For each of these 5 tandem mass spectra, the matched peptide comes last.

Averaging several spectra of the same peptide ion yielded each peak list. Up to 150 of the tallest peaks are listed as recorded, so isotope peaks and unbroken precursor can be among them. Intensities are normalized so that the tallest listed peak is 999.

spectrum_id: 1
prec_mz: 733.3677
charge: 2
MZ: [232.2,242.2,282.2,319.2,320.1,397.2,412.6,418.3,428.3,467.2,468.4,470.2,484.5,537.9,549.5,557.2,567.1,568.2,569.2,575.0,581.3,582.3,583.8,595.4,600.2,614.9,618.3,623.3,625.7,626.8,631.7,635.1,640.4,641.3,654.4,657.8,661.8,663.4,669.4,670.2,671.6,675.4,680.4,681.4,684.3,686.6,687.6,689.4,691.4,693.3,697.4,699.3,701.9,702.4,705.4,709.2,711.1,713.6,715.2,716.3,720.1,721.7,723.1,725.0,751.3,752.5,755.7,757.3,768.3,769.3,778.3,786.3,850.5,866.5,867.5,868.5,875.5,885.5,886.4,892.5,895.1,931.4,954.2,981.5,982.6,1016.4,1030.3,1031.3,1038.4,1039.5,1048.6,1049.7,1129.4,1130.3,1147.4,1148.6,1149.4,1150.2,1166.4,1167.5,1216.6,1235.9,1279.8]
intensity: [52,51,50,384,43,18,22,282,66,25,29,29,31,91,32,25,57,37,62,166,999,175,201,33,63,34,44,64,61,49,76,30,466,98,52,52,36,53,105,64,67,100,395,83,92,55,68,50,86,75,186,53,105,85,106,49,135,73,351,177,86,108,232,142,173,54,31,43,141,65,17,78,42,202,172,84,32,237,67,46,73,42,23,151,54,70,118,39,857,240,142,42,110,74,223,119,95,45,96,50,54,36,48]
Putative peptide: VSLQGDDAVYVSGR - 99%
Monoisotopic mass: 1464.7209 Da | Bond coverage: 11 of 13 | Order taken from the database: V1-S2, G13-R14
Assigned peaks: y(2) = 232.2 | b(3)-H2O = 282.2 | y(3) = 319.2 | y(4) = 418.3 | b(4) = 428.3 | b(5)-H2O = 467.2 | b(5)-NH3 = 468.4 | y(5) = 581.3 | y(11)(2+) = 583.8 | y(12)(2+) = 640.4 | y(6)-NH3 = 663.4 | y(6) = 680.4 | y(6) 13C = 681.4 | b(7)-H2O = 697.4 | b(7) = 715.2 | b(7) 13C = 716.3 | y(7) = 751.3 | b(8)-H2O = 768.3 | b(8) = 786.3 | y(8) = 866.5 | b(9) = 885.5 | b(9) 13C = 886.4 | y(9) = 981.5 | y(9) 13C = 982.6 | y(10) = 1038.4 | y(10) 13C = 1039.5 | b(10) = 1048.6 | b(10) 13C = 1049.7 | b(12)-H2O = 1216.6 | y(12) = 1279.8

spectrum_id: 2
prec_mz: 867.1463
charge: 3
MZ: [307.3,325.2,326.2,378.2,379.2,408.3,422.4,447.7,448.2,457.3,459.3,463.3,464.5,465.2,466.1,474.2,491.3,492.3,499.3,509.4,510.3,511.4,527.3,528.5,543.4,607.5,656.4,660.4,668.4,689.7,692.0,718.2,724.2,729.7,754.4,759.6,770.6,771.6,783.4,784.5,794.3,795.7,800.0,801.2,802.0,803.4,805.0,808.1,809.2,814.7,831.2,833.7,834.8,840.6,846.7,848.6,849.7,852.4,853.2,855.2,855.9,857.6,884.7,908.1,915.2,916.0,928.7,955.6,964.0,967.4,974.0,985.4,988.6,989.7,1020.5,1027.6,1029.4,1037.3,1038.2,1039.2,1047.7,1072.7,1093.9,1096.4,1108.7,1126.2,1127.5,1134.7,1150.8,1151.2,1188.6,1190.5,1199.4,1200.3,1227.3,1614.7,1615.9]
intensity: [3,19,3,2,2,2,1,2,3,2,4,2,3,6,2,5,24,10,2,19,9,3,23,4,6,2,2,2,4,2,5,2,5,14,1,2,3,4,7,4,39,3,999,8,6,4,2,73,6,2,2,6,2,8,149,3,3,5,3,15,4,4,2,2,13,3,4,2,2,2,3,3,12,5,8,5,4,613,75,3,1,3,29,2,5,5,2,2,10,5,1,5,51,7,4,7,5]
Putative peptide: TTPNLPFVDPAGAANLHLNLPSVLK - 90%
Monoisotopic mass: 2598.4170 Da | Bond coverage: 4 of 24 | Order taken from the database: P3-N4, P6-D9, P10-K25
Assigned peaks: b(5) = 527.3 | y(23)(3+) = 800.0 | y(16)(2+) = 808.1 | y(20)(2+) = 1037.3 | y(21)(2+) = 1093.9 | y(23)(2+) = 1199.4

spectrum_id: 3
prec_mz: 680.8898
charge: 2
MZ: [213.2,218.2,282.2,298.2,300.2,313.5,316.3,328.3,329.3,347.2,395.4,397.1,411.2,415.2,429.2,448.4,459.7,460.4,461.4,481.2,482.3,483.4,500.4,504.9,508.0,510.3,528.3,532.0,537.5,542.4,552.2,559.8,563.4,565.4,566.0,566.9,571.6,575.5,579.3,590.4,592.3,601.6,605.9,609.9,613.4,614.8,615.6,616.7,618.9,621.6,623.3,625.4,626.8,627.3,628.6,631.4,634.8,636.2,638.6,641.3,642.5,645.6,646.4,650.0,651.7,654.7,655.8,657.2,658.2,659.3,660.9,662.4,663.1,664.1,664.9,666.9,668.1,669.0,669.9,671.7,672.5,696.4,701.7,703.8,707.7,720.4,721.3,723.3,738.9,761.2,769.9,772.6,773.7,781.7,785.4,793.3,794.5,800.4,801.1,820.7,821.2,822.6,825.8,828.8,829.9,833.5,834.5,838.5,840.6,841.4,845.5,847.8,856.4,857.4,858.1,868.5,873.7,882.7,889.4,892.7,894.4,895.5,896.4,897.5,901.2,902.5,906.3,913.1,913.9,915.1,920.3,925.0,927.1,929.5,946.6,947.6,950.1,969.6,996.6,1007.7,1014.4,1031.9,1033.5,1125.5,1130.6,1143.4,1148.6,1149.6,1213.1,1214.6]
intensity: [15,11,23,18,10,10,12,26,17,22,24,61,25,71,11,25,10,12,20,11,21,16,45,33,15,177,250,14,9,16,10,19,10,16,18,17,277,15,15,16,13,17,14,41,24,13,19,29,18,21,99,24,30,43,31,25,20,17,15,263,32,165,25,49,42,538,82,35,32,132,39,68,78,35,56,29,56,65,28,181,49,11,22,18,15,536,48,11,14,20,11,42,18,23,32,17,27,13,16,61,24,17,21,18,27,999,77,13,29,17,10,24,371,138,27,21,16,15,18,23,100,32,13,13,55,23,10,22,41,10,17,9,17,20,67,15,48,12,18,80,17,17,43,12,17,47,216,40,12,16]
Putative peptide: VIDSILPYLEAK - 99%
Monoisotopic mass: 1359.7650 Da | Bond coverage: 7 of 11 | Order taken from the database: V1-I2, Y8-L9, E10-K12
Assigned peaks: b(3) = 328.3 | y(3) = 347.2 | b(4)-H2O = 397.1 | b(4) = 415.2 | b(5)-H2O = 510.3 | b(5) = 528.3 | a(6) = 613.4 | y(5) = 623.3 | b(6) = 641.3 | precursor-H2O(2+) = 671.7 | y(6) = 720.4 | y(6) 13C = 721.3 | y(7) = 833.5 | y(7) 13C = 834.5 | y(8)-NH3 = 929.5 | y(8) = 946.6 | y(8) 13C = 947.6 | y(9) = 1033.5 | y(10) = 1148.6 | y(10) 13C = 1149.6

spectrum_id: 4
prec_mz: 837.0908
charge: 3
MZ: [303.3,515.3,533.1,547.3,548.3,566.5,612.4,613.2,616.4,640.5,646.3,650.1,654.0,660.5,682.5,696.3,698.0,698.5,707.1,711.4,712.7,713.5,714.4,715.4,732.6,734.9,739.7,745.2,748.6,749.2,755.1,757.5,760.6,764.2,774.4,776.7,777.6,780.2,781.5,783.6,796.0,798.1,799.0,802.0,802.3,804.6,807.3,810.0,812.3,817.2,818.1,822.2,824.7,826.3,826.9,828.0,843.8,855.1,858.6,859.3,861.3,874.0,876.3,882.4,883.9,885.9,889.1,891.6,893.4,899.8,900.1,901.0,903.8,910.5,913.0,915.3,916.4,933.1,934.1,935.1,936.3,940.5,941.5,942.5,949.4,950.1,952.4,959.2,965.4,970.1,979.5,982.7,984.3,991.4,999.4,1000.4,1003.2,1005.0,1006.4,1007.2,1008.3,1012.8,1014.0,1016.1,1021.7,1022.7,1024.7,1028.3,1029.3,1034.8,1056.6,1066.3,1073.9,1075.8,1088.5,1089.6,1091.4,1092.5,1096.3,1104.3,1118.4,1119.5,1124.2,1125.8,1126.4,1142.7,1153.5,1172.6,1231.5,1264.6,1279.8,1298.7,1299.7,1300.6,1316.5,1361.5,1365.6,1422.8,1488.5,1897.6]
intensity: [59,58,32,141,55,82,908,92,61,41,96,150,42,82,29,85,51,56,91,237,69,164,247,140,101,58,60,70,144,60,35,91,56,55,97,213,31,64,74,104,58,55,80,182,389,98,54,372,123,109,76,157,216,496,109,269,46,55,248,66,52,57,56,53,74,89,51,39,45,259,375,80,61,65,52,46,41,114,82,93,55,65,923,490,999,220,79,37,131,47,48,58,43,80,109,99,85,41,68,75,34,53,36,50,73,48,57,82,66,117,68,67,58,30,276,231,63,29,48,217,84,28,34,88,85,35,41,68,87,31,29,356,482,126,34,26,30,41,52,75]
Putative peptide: VC(cam)IC(cam)LSQEQLEQYFVPLVQR - 90%
Monoisotopic mass: 2508.2505 Da | Bond coverage: 13 of 19 | Order taken from the database: V1-C2, I3-C4, E11-Q12, P16-V18, Q19-R20
Assigned peaks: y(2) = 303.3 | b(4) = 533.1 | y(5) = 612.4 | b(10)(2+) = 616.4 | b(5) = 646.3 | y(11)(2+) = 696.3 | y(6) = 711.4 | y(12)(2+) = 760.6 | b(13)(2+) = 826.3 | y(7) = 858.6 | b(7) = 861.3 | y(14)(2+) = 889.1 | b(14)(2+) = 900.1 | b(15)(2+) = 949.4 | y(8) = 1021.7 | y(8) 13C = 1022.7 | b(18)(2+) = 1104.3 | b(9) = 1118.4 | b(9) 13C = 1119.5 | y(18)(2+) = 1125.8 | b(10) = 1231.5

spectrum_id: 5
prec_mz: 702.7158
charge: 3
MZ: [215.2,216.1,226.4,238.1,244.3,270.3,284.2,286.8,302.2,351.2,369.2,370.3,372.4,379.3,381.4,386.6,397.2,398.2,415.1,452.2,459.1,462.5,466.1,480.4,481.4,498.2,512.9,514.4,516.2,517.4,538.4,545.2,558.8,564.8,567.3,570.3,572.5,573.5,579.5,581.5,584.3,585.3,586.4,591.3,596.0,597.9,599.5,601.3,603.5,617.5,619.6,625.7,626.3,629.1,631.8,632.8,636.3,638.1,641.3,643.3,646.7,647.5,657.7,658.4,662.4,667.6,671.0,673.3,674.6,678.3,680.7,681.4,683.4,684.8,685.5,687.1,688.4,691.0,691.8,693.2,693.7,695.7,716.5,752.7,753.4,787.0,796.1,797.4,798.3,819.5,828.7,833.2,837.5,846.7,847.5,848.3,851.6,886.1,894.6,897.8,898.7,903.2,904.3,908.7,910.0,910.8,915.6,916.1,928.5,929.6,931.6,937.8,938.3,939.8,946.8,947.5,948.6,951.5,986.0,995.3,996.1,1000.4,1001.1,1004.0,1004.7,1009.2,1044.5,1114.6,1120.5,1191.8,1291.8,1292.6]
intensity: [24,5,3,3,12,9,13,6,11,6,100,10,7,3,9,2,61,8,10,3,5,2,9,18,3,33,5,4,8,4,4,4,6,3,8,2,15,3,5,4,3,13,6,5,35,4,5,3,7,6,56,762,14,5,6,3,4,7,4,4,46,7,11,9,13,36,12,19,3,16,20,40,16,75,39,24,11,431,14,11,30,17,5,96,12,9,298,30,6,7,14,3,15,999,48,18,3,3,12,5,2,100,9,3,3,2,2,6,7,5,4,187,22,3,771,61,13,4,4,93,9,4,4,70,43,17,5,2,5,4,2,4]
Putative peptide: VDSLTSLVTFNEIDLSKPK - 99%
Monoisotopic mass: 2105.1256 Da | Bond coverage: 8 of 18 | Order taken from the database: L7-V8, F10-K19
Assigned peaks: b(2) = 215.2 | b(4)-H2O = 397.2 | b(4)-H2O 13C = 398.2 | b(5)-H2O = 498.2 | y(10)(2+) = 596.0 | y(17)-H2O(3+) or y(17)-NH3(3+) = 625.7 | y(11)(2+) = 646.7 | y(12)-H2O(2+) = 687.1 | y(13)(2+) = 752.7 | y(14)(2+) = 796.1 | b(8)-H2O = 797.4 | b(8)-H2O 13C = 798.3 | y(15)(2+) = 846.7 | y(16)(2+) = 903.2 | y(17)-H2O(2+) = 937.8 | y(17)(2+) = 946.8 | y(18)-H2O(2+) = 995.3 | y(18)(2+) = 1004.0

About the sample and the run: The sample was taken from Schizosaccharomyces pombe. The technique used to fragment the peptides was CID. Low-resolution MS/MS; allow 0.5 m/z on fragment masses.